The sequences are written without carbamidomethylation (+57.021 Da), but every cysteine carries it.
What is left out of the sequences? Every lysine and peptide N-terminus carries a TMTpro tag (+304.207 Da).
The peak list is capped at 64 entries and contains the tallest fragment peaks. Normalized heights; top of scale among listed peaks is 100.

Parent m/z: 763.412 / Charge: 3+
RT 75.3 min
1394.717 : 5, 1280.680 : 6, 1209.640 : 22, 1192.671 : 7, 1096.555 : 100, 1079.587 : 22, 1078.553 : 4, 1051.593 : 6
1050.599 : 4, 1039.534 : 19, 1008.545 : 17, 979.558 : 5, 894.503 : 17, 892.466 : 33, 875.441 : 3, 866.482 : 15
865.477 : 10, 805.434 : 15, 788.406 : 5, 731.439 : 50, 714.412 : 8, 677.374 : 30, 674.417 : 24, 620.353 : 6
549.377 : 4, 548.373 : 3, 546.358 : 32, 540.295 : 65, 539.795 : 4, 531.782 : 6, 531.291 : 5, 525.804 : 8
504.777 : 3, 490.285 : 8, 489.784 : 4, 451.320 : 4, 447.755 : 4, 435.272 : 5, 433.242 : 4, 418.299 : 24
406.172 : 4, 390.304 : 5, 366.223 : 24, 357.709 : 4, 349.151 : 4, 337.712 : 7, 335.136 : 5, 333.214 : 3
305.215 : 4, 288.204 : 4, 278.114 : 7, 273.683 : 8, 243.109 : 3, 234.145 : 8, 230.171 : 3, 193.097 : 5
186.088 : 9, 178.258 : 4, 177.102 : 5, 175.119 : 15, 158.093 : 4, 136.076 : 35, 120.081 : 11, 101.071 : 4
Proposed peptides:
1) LQQGYNAIGFSQGGQFLR, confident, 99%
Modifications: only the fixed ones
Cleavages seen: 16 of 17
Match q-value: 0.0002
Species: Mus musculus
Residues whose order the peaks leave open: G14-Q15
Fragment assignments:
m/z 1096.555: y10
m/z 731.439: b4
m/z 136.076: imm Y
m/z 892.466: y8
m/z 546.358: b2
m/z 677.374: y6
m/z 418.299: b1
m/z 674.417: b3
m/z 1209.640: y11
m/z 1079.587: b7
m/z 1039.534: y9
m/z 894.503: b5
m/z 1008.545: b6
m/z 175.119: y1
m/z 805.434: y7
m/z 120.081: imm F
m/z 186.088: int(QG)
m/z 714.412: b4-NH3
m/z 278.114: int(YN)
m/z 1192.671: b8
m/z 620.353: y5
m/z 1280.680: y12
m/z 1051.593: a7
m/z 1394.717: y13
m/z 788.406: y7-NH3
m/z 435.272: y3
m/z 335.136: int(GYN)
m/z 390.304: a1
m/z 1078.553: y10-H2O
m/z 158.093: y1-NH3
m/z 288.204: y2
m/z 305.215: whole tag
m/z 101.071: imm Q
m/z 406.172: int(GYNA)
m/z 349.151: int(QGY)
m/z 875.441: y8-NH3
m/z 243.109: int(QGG)

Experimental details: Sample: Mus musculus. Experimental condition: material: heart. The proteins had been digested by trypsin. How were the spectra acquired? On Orbitrap Fusion Lumos, using HCD.